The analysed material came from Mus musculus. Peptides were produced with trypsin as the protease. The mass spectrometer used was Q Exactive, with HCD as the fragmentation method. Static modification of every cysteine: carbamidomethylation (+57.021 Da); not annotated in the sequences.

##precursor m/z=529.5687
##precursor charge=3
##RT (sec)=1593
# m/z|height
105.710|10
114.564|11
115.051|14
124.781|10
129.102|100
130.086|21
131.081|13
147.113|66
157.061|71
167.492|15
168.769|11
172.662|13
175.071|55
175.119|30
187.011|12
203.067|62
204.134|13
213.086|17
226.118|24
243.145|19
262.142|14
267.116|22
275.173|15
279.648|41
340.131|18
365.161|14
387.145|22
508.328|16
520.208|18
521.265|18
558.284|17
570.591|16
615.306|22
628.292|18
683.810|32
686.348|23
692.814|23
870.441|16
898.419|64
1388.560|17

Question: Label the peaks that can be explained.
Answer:
129.102 → y1-H2O
130.086 → y1-NH3
147.113 → y1
175.071 → a2
203.067 → b2
204.134 → y2
213.086 → int PD
226.118 → int AGP
243.145 → int NK
275.173 → y3
279.648 → y6^2
558.284 → y6
615.306 → y7
628.292 → y13^2
683.810 → y14-H2O^2
686.348 → y8
692.814 → y14^2
898.419 → y10

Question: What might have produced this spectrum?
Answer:
- SDEDNKPDAGPDAAGK	secure

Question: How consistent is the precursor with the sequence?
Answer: The expected m/z is 529.5691, making the error -0.8 ppm.